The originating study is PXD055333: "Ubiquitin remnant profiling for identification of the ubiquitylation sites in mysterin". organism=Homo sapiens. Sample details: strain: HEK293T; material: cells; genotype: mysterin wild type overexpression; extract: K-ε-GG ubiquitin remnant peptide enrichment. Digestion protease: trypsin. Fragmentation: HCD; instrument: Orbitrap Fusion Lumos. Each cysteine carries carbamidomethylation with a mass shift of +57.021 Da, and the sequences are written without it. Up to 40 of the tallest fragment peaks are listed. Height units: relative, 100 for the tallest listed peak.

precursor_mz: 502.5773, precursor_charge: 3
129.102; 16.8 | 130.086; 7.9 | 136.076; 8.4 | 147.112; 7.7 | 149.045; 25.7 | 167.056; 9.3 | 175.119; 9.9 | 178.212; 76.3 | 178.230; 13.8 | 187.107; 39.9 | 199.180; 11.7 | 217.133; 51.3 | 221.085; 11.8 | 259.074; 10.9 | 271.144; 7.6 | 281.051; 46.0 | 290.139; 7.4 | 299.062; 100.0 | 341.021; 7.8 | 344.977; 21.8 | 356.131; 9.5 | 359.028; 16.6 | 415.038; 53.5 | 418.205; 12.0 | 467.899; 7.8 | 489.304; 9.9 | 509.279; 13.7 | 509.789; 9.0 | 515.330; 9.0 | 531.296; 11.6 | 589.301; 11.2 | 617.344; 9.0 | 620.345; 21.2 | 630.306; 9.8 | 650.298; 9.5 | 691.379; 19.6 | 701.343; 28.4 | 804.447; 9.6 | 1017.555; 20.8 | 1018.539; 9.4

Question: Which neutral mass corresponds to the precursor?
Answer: The m/z less the proton mass (1.00728), all multiplied by 3, is 1504.710 Da.

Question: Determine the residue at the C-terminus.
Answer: Arginine, written R.

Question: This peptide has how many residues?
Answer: Length: 11 residues.

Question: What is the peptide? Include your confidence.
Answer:
1) DVNCPFK(+114.04)IQDR [very strong]

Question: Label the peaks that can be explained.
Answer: y1 at 175.119 | a2 at 187.107 | y3 at 418.205 | y7(2+) at 509.279 | y4 at 531.296 | y8(2+) at 589.301 | y7 at 1017.555